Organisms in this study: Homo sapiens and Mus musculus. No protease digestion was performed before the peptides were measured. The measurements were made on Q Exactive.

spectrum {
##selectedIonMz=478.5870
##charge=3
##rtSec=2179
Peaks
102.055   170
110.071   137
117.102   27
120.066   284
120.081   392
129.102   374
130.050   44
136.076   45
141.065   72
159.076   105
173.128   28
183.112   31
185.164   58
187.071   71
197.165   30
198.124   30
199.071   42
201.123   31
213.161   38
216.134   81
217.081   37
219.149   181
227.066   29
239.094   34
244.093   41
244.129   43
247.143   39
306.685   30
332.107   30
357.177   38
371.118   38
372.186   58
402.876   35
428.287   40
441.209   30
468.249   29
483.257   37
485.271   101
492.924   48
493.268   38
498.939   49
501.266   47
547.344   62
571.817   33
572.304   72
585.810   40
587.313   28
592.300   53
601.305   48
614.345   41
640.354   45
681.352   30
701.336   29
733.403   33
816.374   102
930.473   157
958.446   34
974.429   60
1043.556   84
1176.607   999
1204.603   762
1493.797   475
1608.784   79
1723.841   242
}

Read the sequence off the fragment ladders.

Precursor (3+) at m/z 478.5870: neutral mass 1432.739 Da.

Reading the y ions from the C-terminus, with water plus a proton (19.018) as the start:
y1 120.066: +101.048 = T
y 547.344: +427.278 = a gap, not read here
y 733.403: +186.059 = a gap, perhaps A + D, or E + G
The last y ion falls 700.34 short of MH+, which corresponds to a gap, not read here

Here is the b series, read from the N-terminus and starting from a proton (1.007):
b2 244.129: +243.122 = a gap, perhaps D + K, or R + S
b3 372.186: +128.057 = Q
b4 485.271: +113.085 = L/I
b5 572.304: +87.033 = S
b6 701.336: +129.032 = E
b7 816.374: +115.038 = D
b9 974.429: +158.055 = a gap, perhaps A + S, or G + T

From b 816.374, y 547.344 and the neutral mass: 71.04 = A
From b 974.429, y 547.344 and the neutral mass: 87.02 = S
From b 974.429, y 120.066 and the neutral mass: 340.26 = a gap, not read here

These singly charged ions give only part of the sequence: <243.122>QLSEDAS<340.26>T. Leu and Ile weigh the same, so both are written L.

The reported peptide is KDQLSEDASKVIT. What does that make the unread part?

- KD: calculated 243.122, observed 243.122
- KVI: calculated 340.247, observed 340.26
The whole peptide comes to 1432.741 Da, against 1432.739 measured.

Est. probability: 99%
Peak identities:
102.055 y1-H2O+
120.066 y1+
216.134 a2+
244.129 b2+
372.186 b3+
468.249 b4-NH3+
485.271 b4+
547.344 y5+
572.304 b5+
587.313 y11-NH3++
592.300 b11-H2O++
601.305 b11++
701.336 b6+
733.403 y7+
816.374 b7+
974.429 b9+